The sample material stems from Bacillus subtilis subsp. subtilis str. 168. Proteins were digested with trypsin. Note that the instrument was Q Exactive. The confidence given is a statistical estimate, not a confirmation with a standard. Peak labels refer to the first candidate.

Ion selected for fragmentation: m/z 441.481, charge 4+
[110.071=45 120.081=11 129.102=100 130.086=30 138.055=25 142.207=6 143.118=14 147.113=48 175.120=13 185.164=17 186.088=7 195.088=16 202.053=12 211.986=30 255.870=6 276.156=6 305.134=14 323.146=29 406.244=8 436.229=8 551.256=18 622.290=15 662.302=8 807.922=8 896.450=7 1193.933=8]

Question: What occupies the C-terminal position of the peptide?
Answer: Lysine, K.

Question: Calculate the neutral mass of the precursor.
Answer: First m/z − 1.00728, then × 4: 1761.895 Da.

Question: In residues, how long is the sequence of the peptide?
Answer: Peptide length = 15 residues.

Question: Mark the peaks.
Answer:
H immonium 110.071
y_1-18 129.102
y_1-17 130.086
y_1 147.113
int. GQ 186.088
b_2 195.088
b_3-18 305.134
b_3 323.146
y_3 406.244
b_4 436.229
b_5 551.256
b_6 622.290

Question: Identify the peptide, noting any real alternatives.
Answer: HGQLDAVIHRDDMKK
Confidence in the match: 0.99